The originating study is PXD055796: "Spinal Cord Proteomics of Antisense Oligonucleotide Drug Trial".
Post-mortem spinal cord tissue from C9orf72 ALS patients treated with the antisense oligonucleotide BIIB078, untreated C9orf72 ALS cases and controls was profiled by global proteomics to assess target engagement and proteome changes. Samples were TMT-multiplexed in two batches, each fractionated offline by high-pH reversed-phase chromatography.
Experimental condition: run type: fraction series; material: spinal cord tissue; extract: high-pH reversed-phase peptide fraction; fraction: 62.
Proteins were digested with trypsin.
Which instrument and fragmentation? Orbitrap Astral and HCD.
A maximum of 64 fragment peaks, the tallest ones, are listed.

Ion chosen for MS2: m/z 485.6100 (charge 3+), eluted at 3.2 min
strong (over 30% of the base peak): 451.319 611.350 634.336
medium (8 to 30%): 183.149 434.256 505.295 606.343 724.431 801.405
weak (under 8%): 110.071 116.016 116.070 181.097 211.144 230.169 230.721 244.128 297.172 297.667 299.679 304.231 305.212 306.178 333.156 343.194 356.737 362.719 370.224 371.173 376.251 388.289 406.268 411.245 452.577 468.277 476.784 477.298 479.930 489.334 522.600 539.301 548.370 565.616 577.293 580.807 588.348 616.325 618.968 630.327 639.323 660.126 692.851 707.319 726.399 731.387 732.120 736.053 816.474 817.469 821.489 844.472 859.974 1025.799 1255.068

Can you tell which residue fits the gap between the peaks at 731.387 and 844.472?
Subtraction gives 113.085, which matches the residue mass of leucine or isoleucine (L/I) (113.084).

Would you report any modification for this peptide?
Yes, list a TMTpro tag on the N-terminus, carbamidomethylation on C6 and a TMTpro tag on K7.

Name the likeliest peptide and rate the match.
  [TMTpro]-EAEPLC[Carbamidomethyl]K[TMTpro] | near certain

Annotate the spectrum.
b3 at 634.34 | y2 at 611.35 | y1 at 451.32 | b2 at 505.30 | int(PL-CO) at 183.15 | b1 at 434.26 | a3 at 606.34 | y3 at 724.43 | int(PL) at 211.14 | b5 at 844.47 | b4 at 731.39 | b3-H2O at 616.33 | whole tag at 305.21 | y2^2 at 306.18 | y4^2 at 411.25 | y4 at 821.49 | y3^2 at 362.72 | a2 at 477.30 | y2-NH3^2 at 297.67 | a5 at 816.47 | precursor-NH3^3 at 479.93 | int(PLC[Carbamidomethyl]) at 371.17